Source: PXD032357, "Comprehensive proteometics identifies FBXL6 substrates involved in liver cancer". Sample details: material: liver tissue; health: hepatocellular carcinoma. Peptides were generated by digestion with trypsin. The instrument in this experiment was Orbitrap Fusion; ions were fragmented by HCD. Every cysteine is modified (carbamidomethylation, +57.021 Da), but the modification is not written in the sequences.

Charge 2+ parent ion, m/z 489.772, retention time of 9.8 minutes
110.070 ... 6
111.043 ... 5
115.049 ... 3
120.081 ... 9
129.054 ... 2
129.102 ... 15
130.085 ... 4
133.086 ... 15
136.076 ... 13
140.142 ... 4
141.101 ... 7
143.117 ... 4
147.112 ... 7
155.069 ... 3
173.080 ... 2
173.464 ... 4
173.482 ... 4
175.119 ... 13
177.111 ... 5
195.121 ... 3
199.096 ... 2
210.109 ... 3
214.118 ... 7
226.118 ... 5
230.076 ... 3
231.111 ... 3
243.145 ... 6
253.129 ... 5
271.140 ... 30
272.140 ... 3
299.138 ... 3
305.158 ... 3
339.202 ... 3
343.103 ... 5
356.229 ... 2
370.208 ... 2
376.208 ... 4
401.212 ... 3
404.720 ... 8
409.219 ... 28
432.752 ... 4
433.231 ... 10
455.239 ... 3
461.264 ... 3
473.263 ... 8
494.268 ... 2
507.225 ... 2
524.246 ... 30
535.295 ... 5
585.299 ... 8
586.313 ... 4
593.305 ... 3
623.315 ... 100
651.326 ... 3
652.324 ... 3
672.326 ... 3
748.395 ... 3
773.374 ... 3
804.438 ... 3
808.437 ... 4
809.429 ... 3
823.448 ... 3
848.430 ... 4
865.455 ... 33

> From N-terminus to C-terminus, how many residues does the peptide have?
7 amino acid residues.

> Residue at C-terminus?
Arginine (R).

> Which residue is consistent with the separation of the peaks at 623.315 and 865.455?
A residue mass of 242.138, that of lysine (K) with a diglycine remnant of ubiquitin, matches the observed gap of 242.140.

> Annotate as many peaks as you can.
120.081: F immonium | 175.119: y1 | 305.158: y2-17 | 339.202: b2-17 | 356.229: b2 | 409.219: y3 | 433.231: y6^2 | 507.225: y4-17 | 524.246: y4 | 623.315: y5 | 848.430: y6-17 | 865.455: y6

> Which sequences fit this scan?
LK[GG]VDSFR
Assignment confidence: 99%

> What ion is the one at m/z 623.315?
At m/z 623.315: y5, corresponding to the last 5 residues (VDSFR), charge 1+.